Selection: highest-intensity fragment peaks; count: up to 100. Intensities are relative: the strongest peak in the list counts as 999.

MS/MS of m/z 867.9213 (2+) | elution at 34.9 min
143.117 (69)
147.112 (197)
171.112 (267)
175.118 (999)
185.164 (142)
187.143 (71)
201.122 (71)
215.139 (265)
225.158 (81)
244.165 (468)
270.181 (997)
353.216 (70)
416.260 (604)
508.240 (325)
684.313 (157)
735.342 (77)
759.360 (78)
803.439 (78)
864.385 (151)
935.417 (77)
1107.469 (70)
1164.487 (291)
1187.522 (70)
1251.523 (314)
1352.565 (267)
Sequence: IGVLTSGGDAQ[Deamidated]GM[Oxidation]N[Deamidated]AAVR
P(correct): 0.99
PTMs: deamidation on Q11, oxidation on M13 and deamidation on N14
Chemical formula: C70H119N21O28S
Theoretical neutral mass: 1733.8254 Da
Explained intensity: 73%
Backbone bonds with an ion: 11 of 17
Observed mass: 1733.828 Da
Identified fragments: [(175.12, "y1"), (270.18, "b3"), (416.26, "y4"), (1251.52, "y13"), (1164.49, "y12"), (171.11, "b2"), (1352.57, "y14"), (215.14, "LT internal"), (864.39, "y8"), (735.34, "y7"), (935.42, "y9"), (187.14, "LT-CO internal"), (1187.52, "b13-NH3"), (1107.47, "y11"), (143.12, "a2")]

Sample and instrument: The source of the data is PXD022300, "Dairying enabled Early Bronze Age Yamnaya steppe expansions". Sample details: organism: Homo sapiens; material: dental calculus (ancient). Digestion protease: trypsin. The measurements were made on Q Exactive HF.